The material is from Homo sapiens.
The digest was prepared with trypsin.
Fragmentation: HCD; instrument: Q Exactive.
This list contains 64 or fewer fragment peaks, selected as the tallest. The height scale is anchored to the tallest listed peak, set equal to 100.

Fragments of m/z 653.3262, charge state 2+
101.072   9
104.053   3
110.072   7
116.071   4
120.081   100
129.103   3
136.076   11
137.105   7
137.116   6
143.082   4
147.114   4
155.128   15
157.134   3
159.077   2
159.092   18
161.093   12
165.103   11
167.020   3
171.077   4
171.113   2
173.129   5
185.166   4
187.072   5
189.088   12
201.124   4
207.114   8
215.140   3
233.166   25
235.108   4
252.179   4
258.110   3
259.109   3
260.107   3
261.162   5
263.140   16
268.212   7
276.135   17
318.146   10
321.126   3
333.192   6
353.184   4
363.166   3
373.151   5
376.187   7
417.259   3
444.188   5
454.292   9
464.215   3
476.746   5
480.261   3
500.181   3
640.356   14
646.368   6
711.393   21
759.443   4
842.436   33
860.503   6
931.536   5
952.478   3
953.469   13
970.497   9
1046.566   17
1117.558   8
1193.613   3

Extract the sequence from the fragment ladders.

The precursor at m/z 653.3262, charge 2+, has a neutral mass of 1304.638 Da.

y ions in order from the C-terminus, measured from water plus a proton (19.018):
y1 155.128: +136.110 = K(+8.01)
y2 268.212: +113.084 = L/I
y3 454.292: +186.080 = W
y? 640.356: +186.064 = a gap consistent with W, or A + D, or E + G
y? 711.393: +71.037 = A
y? 842.436: +131.043 = M
y? 970.497: +128.061 = Q
y? 1117.558: +147.061 = F
Spacing between the final y ion and MH+: 188.09 = a gap consistent with S + T

b-ion ladder, read starting at the N-terminus, from a single proton (1.007):
b2 189.088: +188.081 = a gap consistent with G + M, or S + T
b4 464.215: +275.127 = a gap consistent with F + Q, or K + M(+15.99)

Reading, N- to C-terminus: (188.081 Da)FQMA(186.064 Da)WLK(+8) (unresolved stretches are given as masses). Mass does not tell L from I, so L stands for either.

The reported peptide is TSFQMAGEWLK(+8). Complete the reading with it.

188.081: TS, 188.080 by calculation
186.064: GE, 186.064 by calculation
The whole peptide comes to 1304.631 Da, against 1304.638 measured.

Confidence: very high, 99%
Interpreted peaks:
y1 +K(+8)	155.13
y2 +L	268.21
y3 +W	454.29
y5 +GE	640.36
y6 +A	711.39
y7 +M	842.44
y8 +Q	970.50
y9 +F	1117.56
b2 +TS	189.09
b4 +FQ	464.22
y1-18	137.12
y8-18	952.48
y8-17	953.47
y8-18(2+)	476.75
b2-18	171.08
b3-18	318.15
a2	161.09
internal GE-28	159.08
internal GE	187.07
internal SF-28	207.11
internal SF	235.11
internal AGE	258.11
internal QM	260.11
internal FQ	276.14
internal SFQ	363.17
internal GEW	373.15
internal AGEW	444.19
imm(Q)	101.07
imm(M)	104.05
imm(F)	120.08
imm(W)	159.09